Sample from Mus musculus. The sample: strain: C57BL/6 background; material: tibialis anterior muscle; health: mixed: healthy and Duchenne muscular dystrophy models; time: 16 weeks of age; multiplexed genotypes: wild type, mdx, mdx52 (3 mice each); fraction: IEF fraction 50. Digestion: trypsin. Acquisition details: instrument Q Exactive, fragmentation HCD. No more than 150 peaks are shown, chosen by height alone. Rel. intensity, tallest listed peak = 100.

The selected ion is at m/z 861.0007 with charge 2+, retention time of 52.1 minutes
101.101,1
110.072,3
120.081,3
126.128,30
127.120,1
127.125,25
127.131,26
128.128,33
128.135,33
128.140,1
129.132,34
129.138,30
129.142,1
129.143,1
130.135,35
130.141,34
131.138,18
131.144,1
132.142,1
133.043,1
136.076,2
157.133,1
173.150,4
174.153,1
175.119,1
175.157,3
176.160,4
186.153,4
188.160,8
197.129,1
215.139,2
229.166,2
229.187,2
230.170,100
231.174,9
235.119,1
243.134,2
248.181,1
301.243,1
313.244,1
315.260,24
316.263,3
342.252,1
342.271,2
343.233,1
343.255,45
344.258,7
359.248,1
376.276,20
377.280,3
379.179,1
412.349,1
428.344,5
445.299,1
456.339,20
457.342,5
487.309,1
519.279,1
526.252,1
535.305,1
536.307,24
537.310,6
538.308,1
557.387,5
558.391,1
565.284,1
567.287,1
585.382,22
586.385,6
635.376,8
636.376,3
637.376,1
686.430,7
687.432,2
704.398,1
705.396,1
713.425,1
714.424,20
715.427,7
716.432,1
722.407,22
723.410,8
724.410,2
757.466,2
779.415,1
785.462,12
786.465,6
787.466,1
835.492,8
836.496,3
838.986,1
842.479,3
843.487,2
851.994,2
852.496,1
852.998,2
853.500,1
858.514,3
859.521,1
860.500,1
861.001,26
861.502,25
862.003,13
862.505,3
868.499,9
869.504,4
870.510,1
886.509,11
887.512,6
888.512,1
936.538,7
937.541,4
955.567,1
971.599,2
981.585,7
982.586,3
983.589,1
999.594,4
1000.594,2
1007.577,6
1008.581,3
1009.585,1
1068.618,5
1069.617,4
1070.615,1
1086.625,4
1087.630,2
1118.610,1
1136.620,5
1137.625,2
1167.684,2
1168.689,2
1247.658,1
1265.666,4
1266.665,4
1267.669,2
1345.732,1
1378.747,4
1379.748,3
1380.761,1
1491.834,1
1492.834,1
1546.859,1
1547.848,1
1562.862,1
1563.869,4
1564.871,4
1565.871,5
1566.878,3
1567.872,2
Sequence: (tmt)-LLEEATISVC(cam)K(tmt)
Assignment confidence: confident
Modifications: a TMT 6/10/11-plex tag on the N-terminus, carbamidomethylation on C10 and a TMT 6/10/11-plex tag on K11
Molecular formula: C70[13C]8H135N15[15N]2O23S
Precursor mass error: +1.3 ppm
Intensity explained: 92%
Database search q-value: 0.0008
Protein match: Dymeclin (Dym, Q8CHY3)
Organism: Mus musculus
What each peak is: y1 = 376.276 | y2 = 536.307 | y3 = 635.376 | y4 = 722.407 | y5 = 835.492 | y6 = 936.538 | y7 = 1007.577 | y8 = 1136.620 | y9 = 1265.666 | y10 = 1378.747 | b1 = 343.255 | b2 = 456.339 | b3 = 585.382 | b4 = 714.424 | b5 = 785.462 | b6 = 886.509 | b7 = 999.594 | b8 = 1086.625 | b10 = 1345.732 | y1-17 = 359.248 | y2-17 = 519.279 | y4-18 = 704.398 | y8-18 = 1118.610 | y9-18 = 1247.658 | b6-18 = 868.499 | b7-18 = 981.585 | b8-18 = 1068.618 | b9-18 = 1167.684 | a1 = 315.260 | a2 = 428.344 | a3 = 557.387 | a4 = 686.430 | a5 = 757.466 | a6 = 858.514 | a7 = 971.599 | p-18^2+ = 851.994 | p^2+ = 861.001 | int. TI-18 = 197.129 | int. TI = 215.139 | int. LE = 243.134 | C(cam) immonium = 133.043 | tag ion = 230.170 | reporter = 126.128 | reporter = 127.120 | reporter = 127.125 | reporter = 127.131 | reporter = 128.128 | reporter = 128.135 | reporter = 128.140 | reporter = 129.132 | reporter = 129.138 | reporter = 129.142 | reporter = 129.143 | reporter = 130.135 | reporter = 130.141 | reporter = 131.138 | reporter = 131.144 | reporter M+1 = 132.142 | tag ion M+1 = 231.174 | a1 M+1 = 316.263 | b1 M+1 = 344.258 | y1 M+1 = 377.280 | b2 M+1 = 457.342 | y2 M+1 = 537.310 | a3 M+1 = 558.391 | b3 M+1 = 586.385 | y3 M+1 = 636.376 | y3 M+2 = 637.376 | a4 M+1 = 687.432 | y4-18 M+1 = 705.396 | b4 M+1 = 715.427 | b4 M+2 = 716.432 | y4 M+1 = 723.410 | y4 M+2 = 724.410 | b5 M+1 = 786.465 | b5 M+2 = 787.466 | y5 M+1 = 836.496 | p-18^2+ M+1 = 852.496 | p-18^2+ M+2 = 852.998 | p-18^2+ M+3 = 853.500 | a6 M+1 = 859.521 | p^2+ M+1 = 861.502 | p^2+ M+2 = 862.003 | p^2+ M+3 = 862.505 | b6-18 M+1 = 869.504 | b6-18 M+2 = 870.510 | b6 M+1 = 887.512 | b6 M+2 = 888.512 | y6 M+1 = 937.541 | b7-18 M+1 = 982.586 | b7-18 M+2 = 983.589 | b7 M+1 = 1000.594 | y7 M+1 = 1008.581 | y7 M+2 = 1009.585 | b8-18 M+1 = 1069.617 | b8-18 M+2 = 1070.615 | b8 M+1 = 1087.630 | y8 M+1 = 1137.625 | b9-18 M+1 = 1168.689 | y9 M+1 = 1266.665 | y9 M+2 = 1267.669 | y10 M+1 = 1379.748 | y10 M+2 = 1380.761